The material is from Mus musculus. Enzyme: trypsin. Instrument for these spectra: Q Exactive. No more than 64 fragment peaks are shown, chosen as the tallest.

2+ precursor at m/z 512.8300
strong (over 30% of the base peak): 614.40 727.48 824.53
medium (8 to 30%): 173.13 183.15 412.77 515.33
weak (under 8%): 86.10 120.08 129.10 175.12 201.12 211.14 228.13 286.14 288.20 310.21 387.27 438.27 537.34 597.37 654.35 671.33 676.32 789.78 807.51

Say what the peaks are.
y1 (175.12), y2 (288.20), y3 (387.27), y4 (515.33), y5 (614.40), y6 (727.48), y7 (824.53), y7 2+ (412.77), b2 (201.12), y5-NH3 (597.37), y7-NH3 (807.51), a2 (173.13), internal IP-CO (183.15), internal IP (211.14), internal VQ (228.13), internal PIV (310.21), internal PIVQ (438.27), internal PIVQV (537.34), immonium L/I (86.10)

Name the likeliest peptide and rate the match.
SIPIVQVLR (secure)

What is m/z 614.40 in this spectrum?
m/z 614.40: y5, the last 5 residues (VQVLR), charge 1+.

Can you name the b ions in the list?
b2.